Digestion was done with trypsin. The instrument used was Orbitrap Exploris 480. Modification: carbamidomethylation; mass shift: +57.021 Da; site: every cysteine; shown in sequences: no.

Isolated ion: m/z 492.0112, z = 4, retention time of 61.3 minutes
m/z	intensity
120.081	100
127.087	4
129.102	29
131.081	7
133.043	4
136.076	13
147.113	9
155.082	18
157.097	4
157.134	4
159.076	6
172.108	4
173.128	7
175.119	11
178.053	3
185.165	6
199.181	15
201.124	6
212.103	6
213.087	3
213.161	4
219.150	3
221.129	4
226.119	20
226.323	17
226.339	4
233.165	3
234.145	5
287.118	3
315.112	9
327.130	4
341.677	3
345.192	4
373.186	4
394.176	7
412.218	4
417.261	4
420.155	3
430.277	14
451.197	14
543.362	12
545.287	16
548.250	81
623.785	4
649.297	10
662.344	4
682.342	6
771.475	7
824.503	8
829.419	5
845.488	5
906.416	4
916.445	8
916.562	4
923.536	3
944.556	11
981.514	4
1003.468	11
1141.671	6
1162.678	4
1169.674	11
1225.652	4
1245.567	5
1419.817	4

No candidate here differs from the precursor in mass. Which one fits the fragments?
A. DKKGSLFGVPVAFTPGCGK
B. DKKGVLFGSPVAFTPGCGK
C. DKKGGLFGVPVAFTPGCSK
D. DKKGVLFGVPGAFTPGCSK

D, peptide DKKGVLFGVPGAFTPGCSK. How many b and y ions does each candidate match? 1 for A, 2 for B, 7 for C and 9 for D.

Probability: 0.99
Matched peaks: F immonium = 120.081; y5 = 548.250; y1-H2O = 129.102; b2-H2O = 226.119; internal-PG = 155.082; y4 = 451.197; b12 = 1169.674; y10-H2O = 1003.468; b9 = 944.556; y6 = 649.297; y1 = 147.113; internal-PGC = 315.112; y3 = 394.176; internal-VL-CO = 185.165; a12 = 1141.671; b8 = 845.488; y2 = 234.145; y9-H2O = 906.416; b4-NH3 = 412.218; C(cam) immonium = 133.043; internal-GV = 157.097; internal-VL = 213.161; internal-PG-CO = 127.087; internal-PGAF = 373.186; a9 = 916.562